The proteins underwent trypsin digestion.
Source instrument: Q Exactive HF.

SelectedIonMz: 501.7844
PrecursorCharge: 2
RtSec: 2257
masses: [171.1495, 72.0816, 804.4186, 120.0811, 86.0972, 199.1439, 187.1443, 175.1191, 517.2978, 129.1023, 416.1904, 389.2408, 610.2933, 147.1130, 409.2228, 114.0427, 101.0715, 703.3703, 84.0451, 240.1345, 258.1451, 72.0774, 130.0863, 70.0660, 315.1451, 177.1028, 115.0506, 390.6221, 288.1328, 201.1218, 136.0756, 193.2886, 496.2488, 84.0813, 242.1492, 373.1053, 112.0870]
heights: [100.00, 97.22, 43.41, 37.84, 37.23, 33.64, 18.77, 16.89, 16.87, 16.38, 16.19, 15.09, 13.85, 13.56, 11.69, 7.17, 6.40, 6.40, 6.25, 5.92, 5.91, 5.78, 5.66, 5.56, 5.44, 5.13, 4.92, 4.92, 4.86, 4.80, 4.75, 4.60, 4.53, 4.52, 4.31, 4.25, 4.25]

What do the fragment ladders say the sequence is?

The neutral mass calculated from the precursor m/z 501.7844 and charge 2+ is 1001.554 Da.

y-ion series, C-terminus onward, starting at 19.018 (water plus a proton):
y1 147.1130: +128.0952 = K
y3 389.2408: +242.1278 = maybe E + L/I, or K + N; order not shown
y4 517.2978: +128.0570 = Q
y5 703.3703: +186.0725 = W
y6 804.4186: +101.0483 = T
Spacing between the final y ion and MH+: 198.14 = possibly V + V

Result: [gap 198.14]TWQ[gap 242.1278]K, incomplete where a mass is shown.

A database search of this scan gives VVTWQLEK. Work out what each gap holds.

198.14 = VV (calculated 198.137)
242.1278 = LE (calculated 242.127)
Its calculated mass is 1001.555 Da, and the precursor gives 1001.554.

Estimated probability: 0.99
Fragment ions: 171.1495 [a2+], 72.0816 [imm(V)], 804.4186 [y6+], 86.0972 [imm(L/I)], 199.1439 [b2+], 517.2978 [y4+], 129.1023 [y1-H2O+], 416.1904 [internal-TWQ], 389.2408 [y3+], 147.1130 [y1+], 101.0715 [imm(Q)], 703.3703 [y5+], 84.0451 [imm(E-H2O)], 258.1451 [y2-H2O+], 130.0863 [y1-NH3+], 315.1451 [internal-WQ], 288.1328 [internal-TW], 201.1218 [internal-VT], 84.0813 [imm(K-NH3)], 242.1492 [internal-QL]